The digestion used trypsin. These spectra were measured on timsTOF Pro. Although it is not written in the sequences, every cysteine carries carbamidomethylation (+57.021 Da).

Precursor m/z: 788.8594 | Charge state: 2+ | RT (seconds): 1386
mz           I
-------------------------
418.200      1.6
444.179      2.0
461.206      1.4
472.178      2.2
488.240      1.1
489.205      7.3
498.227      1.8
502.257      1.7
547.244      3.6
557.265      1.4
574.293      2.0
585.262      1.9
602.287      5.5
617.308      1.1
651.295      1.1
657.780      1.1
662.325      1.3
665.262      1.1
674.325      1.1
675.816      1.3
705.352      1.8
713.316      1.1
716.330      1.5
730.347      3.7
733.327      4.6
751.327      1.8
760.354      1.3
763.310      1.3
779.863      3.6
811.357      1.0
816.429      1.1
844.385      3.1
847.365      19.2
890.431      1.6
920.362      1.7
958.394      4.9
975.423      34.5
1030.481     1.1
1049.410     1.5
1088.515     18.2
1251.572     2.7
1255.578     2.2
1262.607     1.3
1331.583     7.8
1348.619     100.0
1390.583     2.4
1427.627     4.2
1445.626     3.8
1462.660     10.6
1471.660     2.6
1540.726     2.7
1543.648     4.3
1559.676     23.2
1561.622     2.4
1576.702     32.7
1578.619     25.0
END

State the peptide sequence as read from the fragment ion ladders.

The precursor, m/z 788.8594 with charge state 2+, has neutral mass 1575.704 Da.

y ladder as read from the C-terminus, with water plus a proton (19.018) as the base:
y ion 418.200: +399.182 = an unread stretch
y ion 547.244: +129.044 = E
y ion 733.327: +186.083 = W
y ion 847.365: +114.038 = N
y ion 975.423: +128.058 = Q
y ion 1088.515: +113.092 = L/I
y ion 1251.572: +163.057 = Y
y ion 1348.619: +97.047 = P
y ion 1462.660: +114.041 = N
From the last y ion to the intact peptide (MH+): 114.05 = N

b ladder, starting at 1.007 for a proton, read from the N-terminus:
b ion 489.205: +488.198 = an unread stretch
b ion 602.287: +113.082 = L/I
b ion 730.347: +128.060 = Q
b ion 844.385: +114.038 = N
b ion 1030.481: +186.096 = W

These steps get as far as NNPYLQNWE[399.182 Da], leaving the gaps open. Read L as L or I.

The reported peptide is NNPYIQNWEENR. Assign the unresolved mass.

Gap 399.182 -> ENR (399.187)
The peptide's calculated mass is 1575.707 Da.

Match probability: 99%
Peaks accounted for:
- 1348.619: y10
- 975.423: y7
- 1576.702: precursor
- 847.365: y6
- 1088.515: y8
- 1462.660: y11
- 1331.583: y10-NH3
- 489.205: b4
- 602.287: b5
- 958.394: y7-NH3
- 733.327: y5
- 1445.626: y11-NH3
- 730.347: b6
- 779.863: precursor-H2O++
- 547.244: y4
- 844.385: b7
- 1251.572: y9
- 472.178: b4-NH3
- 574.293: a5
- 585.262: b5-NH3
- 418.200: y3
- 713.316: b6-NH3
- 1030.481: b8